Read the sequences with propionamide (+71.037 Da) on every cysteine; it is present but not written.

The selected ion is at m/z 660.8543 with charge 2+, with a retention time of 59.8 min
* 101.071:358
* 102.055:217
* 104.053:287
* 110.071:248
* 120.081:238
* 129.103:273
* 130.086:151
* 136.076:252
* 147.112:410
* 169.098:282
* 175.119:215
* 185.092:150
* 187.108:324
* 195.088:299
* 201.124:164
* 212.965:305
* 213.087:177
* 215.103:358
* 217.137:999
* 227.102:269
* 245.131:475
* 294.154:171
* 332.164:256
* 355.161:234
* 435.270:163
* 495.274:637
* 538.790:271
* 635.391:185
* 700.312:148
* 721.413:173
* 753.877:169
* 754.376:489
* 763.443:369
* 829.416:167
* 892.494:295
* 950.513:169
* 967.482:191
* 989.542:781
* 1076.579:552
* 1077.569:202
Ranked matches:
#1 MLSPEQTVLFR [0.99]
Modifications: none | Precursor mass error: +2.5 ppm | Share of listed intensity explained: 59% | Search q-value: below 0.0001 | From protein: von Willebrand factor A domain-containing protein 5A (VWA5A, F1N0E6) | Location: 483-493 | Taxon: Bos taurus
Explained peaks:
| m/z | ion |
|---|---|
| 175.119 | y1 |
| 435.270 | y3 |
| 635.391 | y5 |
| 763.443 | y6 |
| 892.494 | y7 |
| 989.542 | y8 |
| 495.274 | y8++ |
| 1076.579 | y9 |
| 538.790 | y9++ |
| 245.131 | b2 |
| 332.164 | b3 |
| 217.137 | a2 |
| 185.092 | SP internal |
| 201.124 | LS internal |
| 227.102 | PE internal |
| 355.161 | PEQ internal |
| 101.071 | imm(Q) |
| 102.055 | imm(E) |
| 104.053 | imm(M) |
| 120.081 | imm(F) |

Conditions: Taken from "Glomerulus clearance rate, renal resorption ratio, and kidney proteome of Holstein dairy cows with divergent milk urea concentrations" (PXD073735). The sample comes from Bos taurus. The sample: strain: German Holstein; material: kidney cortex and medulla; medium: total mixed ration, 15% crude protein. Proteolytic enzyme: trypsin. Spectra were acquired on Q Exactive HF.